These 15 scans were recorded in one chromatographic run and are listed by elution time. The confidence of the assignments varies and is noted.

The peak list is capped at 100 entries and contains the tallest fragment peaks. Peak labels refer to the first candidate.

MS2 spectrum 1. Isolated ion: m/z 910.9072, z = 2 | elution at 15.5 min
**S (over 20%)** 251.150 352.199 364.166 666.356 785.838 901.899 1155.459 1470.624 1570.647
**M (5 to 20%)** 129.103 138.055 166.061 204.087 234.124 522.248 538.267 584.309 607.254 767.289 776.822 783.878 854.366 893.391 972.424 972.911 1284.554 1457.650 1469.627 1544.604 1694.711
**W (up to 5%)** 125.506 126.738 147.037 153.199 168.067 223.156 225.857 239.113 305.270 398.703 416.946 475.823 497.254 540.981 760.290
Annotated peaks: y9 = 1155.459, b2 = 251.150, y13 = 1570.647, b6 = 666.356, y3 = 364.166, y13++ = 785.838, prec-H2O++ = 901.899, b3 = 352.199, y14++ = 854.366, b5 = 538.267, y6 = 767.289, y12 = 1469.627, b12 = 1457.650, y13-H2O++ = 776.822, y5 = 607.254, y1-H2O = 129.103, HT internal = 239.113, a2 = 223.156
ID: IHTGEKPYQC[Carbamidomethyl]NEC[Carbamidomethyl]GK 65%; else IHTGEKPYQC[Carbamidomethyl]NQ[Deamidated]C[Carbamidomethyl]GK 20%; else IHTGEKPYQC[Carbamidomethyl]N[Deamidated]QC[Carbamidomethyl]GK 5%

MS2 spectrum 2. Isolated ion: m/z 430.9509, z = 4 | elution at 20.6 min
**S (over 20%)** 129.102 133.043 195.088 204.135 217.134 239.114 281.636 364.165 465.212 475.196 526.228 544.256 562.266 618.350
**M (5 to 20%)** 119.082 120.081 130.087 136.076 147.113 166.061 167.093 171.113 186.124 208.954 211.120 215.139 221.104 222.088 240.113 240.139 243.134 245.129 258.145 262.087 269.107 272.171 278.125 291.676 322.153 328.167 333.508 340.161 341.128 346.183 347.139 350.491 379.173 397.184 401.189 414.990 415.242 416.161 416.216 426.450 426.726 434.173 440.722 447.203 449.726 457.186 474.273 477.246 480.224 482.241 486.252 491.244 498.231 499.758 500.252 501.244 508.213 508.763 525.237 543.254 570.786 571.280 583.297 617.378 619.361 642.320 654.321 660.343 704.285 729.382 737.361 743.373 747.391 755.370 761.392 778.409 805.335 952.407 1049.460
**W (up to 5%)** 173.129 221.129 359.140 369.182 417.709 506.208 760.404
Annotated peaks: y5 = 562.266, b2 = 239.114, y3 = 364.165, y1-H2O = 129.102, y5-H2O = 544.256, y4 = 465.212, imm(C(cam)) = 133.043, PF-CO internal = 217.134, y5++ = 281.636, b5 = 526.228, y2 = 204.135, y1 = 147.113, b9-H2O++ = 491.244, b3 = 340.161, PF internal = 245.129, imm(F) = 120.081, y4-H2O = 447.203, y7-H2O = 805.335, b5-H2O = 508.213, b8++ = 449.726, b9++ = 500.252, y9-H2O++ = 525.237, b8-H2O++ = 440.722, y1-NH3 = 130.087, TC[Carbamidomethyl]P-H2O internal = 341.128, b6 = 654.321, b4 = 397.184, b2-H2O = 221.104, a2 = 211.120, y6-H2O = 704.285, EK internal = 258.145, TC[Carbamidomethyl] internal = 262.087, b4-H2O = 379.173, a5 = 498.231, PTC[Carbamidomethyl]G internal = 416.161, y2-H2O = 186.124, prec-H2O++++ = 426.450, y8-H2O = 952.407, y9-H2O = 1049.460, y3-NH3 = 347.139, TGEK internal = 416.216, b3-H2O = 322.153, KPFT internal = 474.273, PFTC[Carbamidomethyl] internal = 506.208, TC[Carbamidomethyl]P internal = 359.140
ID: THTGEKPFTC[Carbamidomethyl]PTC[Carbamidomethyl]GK 99%

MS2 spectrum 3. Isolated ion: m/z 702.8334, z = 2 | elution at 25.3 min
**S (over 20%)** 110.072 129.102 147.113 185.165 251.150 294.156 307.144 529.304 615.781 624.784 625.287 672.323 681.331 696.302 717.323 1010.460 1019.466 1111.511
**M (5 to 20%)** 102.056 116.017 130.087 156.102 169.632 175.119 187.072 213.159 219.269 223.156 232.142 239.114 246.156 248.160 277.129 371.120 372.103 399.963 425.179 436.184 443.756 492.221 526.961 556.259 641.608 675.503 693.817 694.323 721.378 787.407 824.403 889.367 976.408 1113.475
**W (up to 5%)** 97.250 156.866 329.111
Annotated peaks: imm(H) = 110.072, y9 = 1111.511, a1 = 129.102, y5 = 696.302, b2 = 294.156, y8 = 1010.460, y10++ isotope = 625.287, y2 = 307.144, y10-H2O++ = 615.781, y10++ = 624.784, y1 = 147.113, prec-NH3++ = 694.323, imm(E) = 102.056, y6 = 824.403, y9++ = 556.259, y1-NH3 = 130.087, HTGE internal = 425.179, y3 = 436.184, HT internal = 239.114, GE internal = 187.072
ID: [Carbamyl]-IHTGEKPYEC[Carbamidomethyl]K 65%; else [Carbamyl]-LHTGEKPYEC[Carbamidomethyl]K 35%

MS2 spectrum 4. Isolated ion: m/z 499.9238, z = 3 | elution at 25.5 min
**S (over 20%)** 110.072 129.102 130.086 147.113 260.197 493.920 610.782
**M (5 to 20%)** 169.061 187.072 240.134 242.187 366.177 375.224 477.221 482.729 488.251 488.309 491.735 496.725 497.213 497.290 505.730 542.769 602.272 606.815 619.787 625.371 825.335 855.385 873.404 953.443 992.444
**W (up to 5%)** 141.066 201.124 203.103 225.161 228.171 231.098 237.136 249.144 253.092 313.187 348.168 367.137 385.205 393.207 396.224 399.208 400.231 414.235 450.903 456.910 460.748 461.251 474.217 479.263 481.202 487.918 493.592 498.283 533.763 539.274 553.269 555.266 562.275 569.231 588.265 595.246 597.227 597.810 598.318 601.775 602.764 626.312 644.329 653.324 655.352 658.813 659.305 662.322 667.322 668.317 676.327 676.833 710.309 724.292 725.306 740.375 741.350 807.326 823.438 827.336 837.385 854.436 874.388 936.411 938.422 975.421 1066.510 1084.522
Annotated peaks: y1-H2O = 129.102, y2 = 260.197, y1 = 147.113, b11-H2O++ = 610.782, imm(H) = 110.072, y1-NH3 = 130.086, prec-H2O+++ = 493.920, b9-H2O++ = 496.725, b8-H2O = 855.385, y3 = 375.224, b11++ = 619.787, b2 = 187.072, b8 = 873.404, b9++ = 505.730, DHI internal = 366.177, y10++ = 606.815, y2-H2O = 242.187, b9-H2O = 992.444, y9++ = 542.769, b9-NH3++ = 497.213, y5 = 625.371, y4 = 488.309, b2-H2O = 169.061, b12++ isotope = 676.833, b12-H2O++ = 667.322, y5++ = 313.187, y12+++ = 456.910, VK internal = 228.171, b6-H2O = 626.312, b12++ = 676.327, y9 = 1084.522, y7 = 854.436, TE-CO internal = 203.103, DHIN[Deamidated] internal = 481.202, b4-H2O = 396.224, b10-H2O++ = 553.269, b10++ = 562.275, TE internal = 231.098, y9-H2O = 1066.510, b4 = 414.235, y9-H2O++ = 533.763, NDH internal = 367.137, HIN[Deamidated]L internal = 479.263, b6 = 644.329, b7-NH3 = 741.350, DH internal = 253.092, y10-H2O++ = 597.810
ID: EGVKTENDHIN[Deamidated]LK 99%

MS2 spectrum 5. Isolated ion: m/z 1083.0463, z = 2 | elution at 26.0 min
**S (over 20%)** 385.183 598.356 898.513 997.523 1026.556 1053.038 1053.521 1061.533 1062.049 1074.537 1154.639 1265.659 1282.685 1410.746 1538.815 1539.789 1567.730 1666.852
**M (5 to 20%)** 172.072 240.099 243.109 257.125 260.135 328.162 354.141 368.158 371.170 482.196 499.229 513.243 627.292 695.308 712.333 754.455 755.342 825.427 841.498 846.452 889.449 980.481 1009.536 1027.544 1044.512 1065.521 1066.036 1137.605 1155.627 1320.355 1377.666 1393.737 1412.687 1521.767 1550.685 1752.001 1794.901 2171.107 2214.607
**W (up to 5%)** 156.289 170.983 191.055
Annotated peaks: y6 = 598.356, prec-NH3++ = 1074.537, y9 = 898.513, y13 = 1410.746, y18++ = 997.523, b13 = 1567.730, y14 = 1538.815, y12 = 1282.685, y11 = 1154.639, y15 = 1666.852, y12-NH3 = 1265.659, y10 = 1026.556, QQQ internal = 385.183, b2 = 243.109, QQ internal = 257.125, y13-NH3 = 1393.737, y16 = 1794.901, b13-NH3 = 1550.685, AQQ internal = 328.162, y14-NH3 = 1521.767, y7 = 754.455, y8 = 841.498, b4 = 499.229, b5 = 627.292, b3-NH3 = 354.141, b3 = 371.170, b6 = 755.342, y11-NH3 = 1137.605, y15-NH3++ = 825.427, y10-NH3 = 1009.536, b1 = 172.072, y16-NH3++ = 889.449, QQQQ internal = 513.243, b4-NH3 = 482.196
ID: [Carbamyl]-QAQQQQQQQQGSRPPGLSK 99%

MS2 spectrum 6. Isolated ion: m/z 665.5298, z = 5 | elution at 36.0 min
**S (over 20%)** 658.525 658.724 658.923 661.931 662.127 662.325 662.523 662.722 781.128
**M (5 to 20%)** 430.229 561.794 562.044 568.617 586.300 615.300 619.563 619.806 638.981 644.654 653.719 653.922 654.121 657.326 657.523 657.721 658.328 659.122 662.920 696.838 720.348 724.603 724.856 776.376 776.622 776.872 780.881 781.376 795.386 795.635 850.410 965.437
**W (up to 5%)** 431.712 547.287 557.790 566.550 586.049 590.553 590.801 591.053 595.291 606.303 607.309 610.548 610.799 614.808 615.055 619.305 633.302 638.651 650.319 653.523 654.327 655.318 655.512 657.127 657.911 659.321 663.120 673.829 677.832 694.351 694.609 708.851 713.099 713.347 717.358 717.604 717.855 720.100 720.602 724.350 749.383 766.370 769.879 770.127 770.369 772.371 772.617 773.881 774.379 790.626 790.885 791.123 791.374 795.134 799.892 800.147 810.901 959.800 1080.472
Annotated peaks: prec-NH3^5 isotope = 662.325, prec-NH3^5 = 662.127, prec-NH3^5 2nd isotope = 662.523, prec-H2O^5 = 661.931, prec-NH3^5 3rd isotope = 662.722, y11++ = 696.838, b15+++ = 644.654, y4 = 430.229, y7 = 850.410, y8 = 965.437, b13+++ = 568.617, y9 = 1080.472, b6++ = 431.712
ID: YEQERRPGRRPYDLDRRDDAYWPEGK 90%

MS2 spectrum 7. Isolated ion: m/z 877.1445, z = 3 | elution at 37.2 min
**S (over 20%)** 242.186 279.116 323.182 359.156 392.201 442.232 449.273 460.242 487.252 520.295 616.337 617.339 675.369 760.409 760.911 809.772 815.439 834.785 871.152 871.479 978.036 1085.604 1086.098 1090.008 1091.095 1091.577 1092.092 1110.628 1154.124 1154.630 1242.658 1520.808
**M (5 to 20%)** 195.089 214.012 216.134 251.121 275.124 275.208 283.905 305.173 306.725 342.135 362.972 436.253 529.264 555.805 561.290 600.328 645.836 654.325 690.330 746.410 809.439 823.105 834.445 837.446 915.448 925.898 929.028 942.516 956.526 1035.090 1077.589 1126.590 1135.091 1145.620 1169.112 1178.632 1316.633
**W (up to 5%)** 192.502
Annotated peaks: prec-NH3+++ = 871.479, y21++ isotope = 1154.630, b18++ = 978.036, y11 = 1110.628, y20++ isotope = 1086.098, y6 = 675.369, prec-H2O+++ = 871.152, b3 = 323.182, b13++ isotope = 760.911, y23-NH3++ = 1242.658, b13++ = 760.409, y20++ = 1085.604, b4 = 460.242, y21++ = 1154.124, y4 = 449.273, y22+++ = 815.439, b4-H2O = 442.232, b20++ = 1091.095, y2 = 275.208, b3-H2O = 305.173, PESSK internal = 529.264, y19++ = 1035.090, b15++ = 837.446, y23+++ = 834.445, b22-H2O++ = 1169.112, y7 = 746.410, y4-H2O++ = 216.134, b6 = 690.330, y21-NH3++ = 1145.620, b5 = 561.290, b17++ = 942.516, y9 = 956.526, b11++ = 654.325, y11++ = 555.805, PGPIA internal = 436.253, HH internal = 275.124, GH internal = 195.089
ID: KGHHTETVFNRVLPGPIAPESSKK 90%

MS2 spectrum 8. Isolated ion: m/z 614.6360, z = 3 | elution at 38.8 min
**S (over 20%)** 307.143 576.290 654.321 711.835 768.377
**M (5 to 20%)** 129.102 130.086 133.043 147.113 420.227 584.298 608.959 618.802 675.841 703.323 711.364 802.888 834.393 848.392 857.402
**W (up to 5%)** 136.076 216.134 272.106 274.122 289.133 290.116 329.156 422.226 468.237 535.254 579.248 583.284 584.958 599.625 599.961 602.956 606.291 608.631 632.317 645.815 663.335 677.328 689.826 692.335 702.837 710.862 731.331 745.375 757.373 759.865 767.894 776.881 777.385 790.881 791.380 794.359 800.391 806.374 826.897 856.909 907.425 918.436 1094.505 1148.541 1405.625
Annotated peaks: b13++ = 711.835, y15+++ = 576.290, b12++ = 654.321, b14++ = 768.377, y2 = 307.143, y3 = 420.227, y1 = 147.113, prec-NH3+++ = 608.959, b15++ = 848.392, y1-H2O = 129.102, b13-NH3++ = 703.323, y1-NH3 = 130.086, imm(C(cam)) = 133.043, y12++ = 675.841, b11++ = 618.802, b10++ = 583.284, b6 = 692.335, y6 = 677.328, y2-H2O = 289.133, LC[Carbamidomethyl] internal = 274.122, prec-H2O+++ = 608.631, y2-NH3 = 290.116, b14-NH3++ = 759.865, y13++ = 757.373, y5 = 606.291, y8 = 907.425, b8-NH3 = 918.436, y4 = 535.254, b8++ = 468.237, b10-NH3 = 1148.541, b3 = 329.156, imm(Y) = 136.076, b13-NH3 = 1405.625, y11++ = 632.317, b5 = 579.248, y7 = 806.374
ID: N[Deamidated]GRYSISRTEAADLC[Carbamidomethyl]K 90%

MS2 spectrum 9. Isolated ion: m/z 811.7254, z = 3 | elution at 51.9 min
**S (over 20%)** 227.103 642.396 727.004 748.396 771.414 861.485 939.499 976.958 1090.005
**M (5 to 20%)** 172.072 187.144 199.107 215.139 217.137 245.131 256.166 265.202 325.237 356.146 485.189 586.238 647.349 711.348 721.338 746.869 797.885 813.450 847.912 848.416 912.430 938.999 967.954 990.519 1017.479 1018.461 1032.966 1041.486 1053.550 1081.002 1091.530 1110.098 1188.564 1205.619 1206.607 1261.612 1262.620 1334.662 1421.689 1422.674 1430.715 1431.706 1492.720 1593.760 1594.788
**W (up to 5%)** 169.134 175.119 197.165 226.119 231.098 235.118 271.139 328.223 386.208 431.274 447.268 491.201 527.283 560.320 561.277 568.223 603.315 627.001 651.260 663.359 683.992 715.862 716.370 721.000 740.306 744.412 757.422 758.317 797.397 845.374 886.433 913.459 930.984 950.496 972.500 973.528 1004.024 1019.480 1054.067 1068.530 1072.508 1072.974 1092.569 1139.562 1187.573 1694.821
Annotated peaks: y19++ = 1090.005, y19+++ = 727.004, y17++ = 976.958, y6 = 748.396, y7 = 861.485, y13 = 1492.720, PEE internal = 356.146, y12 = 1421.689, y18++ = 1041.486, y15++ isotope = 848.416, y5 = 647.349, y16++ = 912.430, y15++ = 847.912, PEEE internal = 485.189, b6-H2O = 721.338, y13++ = 746.869, y14 = 1593.760, PEEET internal = 586.238, y17-H2O++ = 967.954, y19-H2O++ = 1081.002, y8 = 990.519, y10 = 1205.619, y12++ = 711.348, y11 = 1334.662, y10-NH3 = 1188.564, y18-NH3++ = 1032.966, y3 = 431.274, y14++ = 797.397, y15 = 1694.821, y10++ = 603.315, y4 = 560.320, y8-H2O = 972.500
ID: [Acetyl]-LVPEEETTASENTEITSERQK 99%

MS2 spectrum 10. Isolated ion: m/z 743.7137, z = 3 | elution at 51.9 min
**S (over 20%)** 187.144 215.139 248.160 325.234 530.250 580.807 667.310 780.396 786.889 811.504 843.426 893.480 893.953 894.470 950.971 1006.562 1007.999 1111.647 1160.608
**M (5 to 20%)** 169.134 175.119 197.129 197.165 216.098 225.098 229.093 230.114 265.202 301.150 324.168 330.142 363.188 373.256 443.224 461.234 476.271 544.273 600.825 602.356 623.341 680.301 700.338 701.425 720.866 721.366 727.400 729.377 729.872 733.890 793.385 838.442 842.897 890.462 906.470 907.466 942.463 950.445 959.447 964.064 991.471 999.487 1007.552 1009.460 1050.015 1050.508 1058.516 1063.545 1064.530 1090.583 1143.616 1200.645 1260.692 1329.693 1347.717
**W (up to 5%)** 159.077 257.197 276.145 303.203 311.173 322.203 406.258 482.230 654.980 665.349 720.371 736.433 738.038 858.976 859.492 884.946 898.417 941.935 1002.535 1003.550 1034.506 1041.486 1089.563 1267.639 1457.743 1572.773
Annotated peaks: a2 = 187.144, y14++ = 843.426, y7 = 893.480, y6 = 780.396, y17++ = 1007.999, b2 = 215.139, y13++ = 786.889, y5 = 667.310, y16++ = 950.971, b16++ = 893.953, y8 = 1006.562, y4 = 530.250, HS internal = 225.098, y17-NH3++ = 999.487, TN internal = 216.098, y12-NH3++ isotope = 721.366, y1 = 175.119, y10 = 1200.645, y12-NH3++ = 720.866, y16-NH3++ = 942.463, y18-NH3++ isotope = 1050.508, y12++ = 729.377, y11 = 1329.693, y18++ = 1058.516, b4 = 443.224, y18-NH3++ = 1050.015, y10++ = 600.825, NN internal = 229.093, TNN internal = 330.142, b5 = 544.273, b2-H2O = 197.129, y9 = 1143.616, b3-H2O = 311.173, b16-H2O++ = 884.946, y12-H2O++ = 720.371, y11++ = 665.349, y13 = 1572.773, y12 = 1457.743, prec-NH3+++ = 738.038
ID: LTNNTLDQEGHIILHSMHR 99%

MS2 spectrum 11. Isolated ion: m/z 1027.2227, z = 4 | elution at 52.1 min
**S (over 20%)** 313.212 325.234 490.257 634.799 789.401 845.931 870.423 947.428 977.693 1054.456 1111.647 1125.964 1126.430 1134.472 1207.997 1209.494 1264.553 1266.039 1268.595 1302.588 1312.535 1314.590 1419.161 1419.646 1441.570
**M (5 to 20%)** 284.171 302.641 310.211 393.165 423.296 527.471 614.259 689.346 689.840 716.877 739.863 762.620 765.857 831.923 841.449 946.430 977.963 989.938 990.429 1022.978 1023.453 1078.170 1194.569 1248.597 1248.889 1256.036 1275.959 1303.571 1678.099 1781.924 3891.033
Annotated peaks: y19++ = 1207.997, y20++ = 1264.553, b14++ = 845.931, b10 = 1268.595, b13++ = 789.401, b10++ = 634.799, y23++ = 1419.161, y18++ = 1134.472, y17++ = 1054.456, y18-NH3++ = 1125.964, y7 = 870.423, y15++ = 946.430, y20-NH3++ = 1256.036, b12++ = 739.863, y29+++ = 1194.569, y16++ = 989.938, PLV internal = 310.211, y2 = 284.171, PLVL internal = 423.296
ID: TVYC[Carbamidomethyl]NVHKHEPLVLFC[Carbamidomethyl]ESC[Carbamidomethyl]DTLTC[Carbamidomethyl]RDC[Carbamidomethyl]QLNAHK selected as M+1 90%

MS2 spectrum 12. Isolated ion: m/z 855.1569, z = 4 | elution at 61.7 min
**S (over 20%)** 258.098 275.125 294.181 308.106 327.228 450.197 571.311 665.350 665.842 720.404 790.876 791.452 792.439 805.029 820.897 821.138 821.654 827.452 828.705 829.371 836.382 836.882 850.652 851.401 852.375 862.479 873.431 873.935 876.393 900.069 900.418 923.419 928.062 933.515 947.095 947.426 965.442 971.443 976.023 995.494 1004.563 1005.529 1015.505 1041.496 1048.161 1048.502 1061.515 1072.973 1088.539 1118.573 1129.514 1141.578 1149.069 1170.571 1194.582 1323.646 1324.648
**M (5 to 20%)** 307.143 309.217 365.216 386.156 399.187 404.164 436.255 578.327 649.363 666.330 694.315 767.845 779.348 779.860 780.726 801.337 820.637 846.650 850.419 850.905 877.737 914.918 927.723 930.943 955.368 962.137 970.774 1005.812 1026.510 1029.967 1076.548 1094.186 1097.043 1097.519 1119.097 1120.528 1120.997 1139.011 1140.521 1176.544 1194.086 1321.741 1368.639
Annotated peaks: y11 = 933.515, b2 = 275.125, y32+++ isotope = 1048.502, b15++ isotope = 836.882, b28+++ isotope = 947.426, y12 = 1004.563, b15++ = 836.382, b21-H2O++ = 1129.514, y10 = 862.479, y19++ isotope = 873.935, y2 = 294.181, y9 = 791.452, y13++ = 571.311, b27+++ = 923.419, b16-NH3++ = 876.393, y19++ = 873.431, y8 = 720.404, y32+++ = 1048.161, y22++ = 1015.505, b23+++ = 828.705, b28+++ = 947.095, prec-NH3++++ = 850.652, y15++ = 665.350, b22+++ = 805.029, b24+++ = 852.375, prec-H2O++++ = 850.419, b3-H2O = 386.156, y3 = 365.216, b3 = 404.164, prec-NH3++++ isotope = 850.905, b29+++ = 970.774, b14++ = 779.348, b12++ = 694.315, y4 = 436.255, y33++++ = 820.637, y6 = 578.327, y7 = 649.363
ID: HHEMPNREPAGMGLNPFGDSTHAAAAAAAAAAFK selected as M+1 85%

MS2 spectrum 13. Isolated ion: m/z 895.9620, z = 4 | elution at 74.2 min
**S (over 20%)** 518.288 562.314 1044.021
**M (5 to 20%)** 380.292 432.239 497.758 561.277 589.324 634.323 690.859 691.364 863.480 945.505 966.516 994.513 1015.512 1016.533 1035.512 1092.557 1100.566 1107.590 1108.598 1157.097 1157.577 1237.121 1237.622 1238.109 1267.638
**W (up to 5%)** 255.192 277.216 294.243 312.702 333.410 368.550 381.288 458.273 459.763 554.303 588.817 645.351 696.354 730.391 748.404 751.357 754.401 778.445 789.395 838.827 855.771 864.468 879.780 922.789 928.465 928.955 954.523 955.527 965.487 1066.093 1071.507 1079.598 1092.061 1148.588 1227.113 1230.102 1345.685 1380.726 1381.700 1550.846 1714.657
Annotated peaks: y18++ = 1044.021, y9 = 1016.533, y21++ isotope = 1237.622, y17++ = 1015.512, b9 = 994.513, b8 = 863.480, b9++ = 497.758, y19++ = 1100.566, b20++ = 1157.577, b11++ = 634.323, b10 isotope = 1108.598, y5 = 589.324, b10 = 1107.590, y21++ = 1237.121, b12++ isotope = 691.364, b19++ isotope = 1092.557, b12++ = 690.859, y20++ = 1157.097, y8 = 945.505, b8++ = 432.239, y18-NH3++ = 1035.512, a9 = 966.516, b11 = 1267.638, b4 = 458.273, b19++ = 1092.061, a10 = 1079.598, b20-H2O++ = 1148.588, b12 = 1380.726, b10++ = 554.303, b14 = 1550.846, y18+++ = 696.354, y8-NH3 = 928.465
ID: LSTRPPPNMIC[Carbamidomethyl]LLGPSYREMHLAEQVTNNLK selected as M+1 90%

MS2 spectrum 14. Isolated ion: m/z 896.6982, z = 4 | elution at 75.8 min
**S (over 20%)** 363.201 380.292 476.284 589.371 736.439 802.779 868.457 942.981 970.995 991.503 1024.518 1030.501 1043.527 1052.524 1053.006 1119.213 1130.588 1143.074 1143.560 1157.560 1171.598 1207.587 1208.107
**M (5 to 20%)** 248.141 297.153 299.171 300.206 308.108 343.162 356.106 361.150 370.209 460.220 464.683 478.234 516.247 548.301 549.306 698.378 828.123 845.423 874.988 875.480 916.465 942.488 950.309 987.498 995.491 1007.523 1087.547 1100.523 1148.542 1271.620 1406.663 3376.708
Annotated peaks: y8 = 1043.527, y30+++ = 1119.213, y9 = 1171.598, b22++ = 1143.074, y5 = 589.371, b19++ = 1030.501, y6 = 736.439, y31+++ = 1157.560, b11 = 1143.560, y3 = 363.201, y4 = 476.284, b4 = 343.162
ID: IDGGITGNMRQEAIDRFNAPGAQQFC[Carbamidomethyl]FLLSTR 90%

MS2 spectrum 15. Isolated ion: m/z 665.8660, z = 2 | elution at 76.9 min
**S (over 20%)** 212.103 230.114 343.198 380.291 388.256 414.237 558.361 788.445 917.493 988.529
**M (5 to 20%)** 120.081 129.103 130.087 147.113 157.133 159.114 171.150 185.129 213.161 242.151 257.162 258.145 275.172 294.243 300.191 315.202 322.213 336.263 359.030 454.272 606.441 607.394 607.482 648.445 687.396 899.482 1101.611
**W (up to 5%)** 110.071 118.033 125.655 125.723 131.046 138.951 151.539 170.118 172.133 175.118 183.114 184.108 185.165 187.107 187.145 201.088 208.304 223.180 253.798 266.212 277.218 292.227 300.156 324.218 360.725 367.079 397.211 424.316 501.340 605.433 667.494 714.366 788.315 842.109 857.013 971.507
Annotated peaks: b2-H2O = 212.103, b2 = 230.114, b3 = 343.198, y9 = 988.529, y8 = 917.493, y3 = 388.256, y5 = 558.361, y7 = 788.445, b4 = 414.237, y10 = 1101.611, y1 = 147.113, y2-NH3 = 258.145, a3 = 315.202, y2 = 275.172, y8-H2O = 899.482, y1-NH3 = 130.087, LA-CO internal = 157.133, y1-H2O = 129.103, y2-H2O = 257.162, y6 = 687.396, LA internal = 185.129, LQ internal = 242.151, VL internal = 213.161, y4 = 501.340, AE internal = 201.088, VL-CO internal = 185.165, EGI internal = 300.156, y9-NH3 = 971.507, b1 = 131.046
ID: [Carbamyl]-SVLAETEGILQK 99%

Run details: The sample material stems from Homo sapiens. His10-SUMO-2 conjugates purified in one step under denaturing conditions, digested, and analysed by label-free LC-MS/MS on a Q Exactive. Sample conditions: strain: U2OS; treatment: hydroxyurea; time: 2 h; extract: His10-SUMO-2 conjugate purification (denaturing). Digested with trypsin. Ions fragmented via HCD.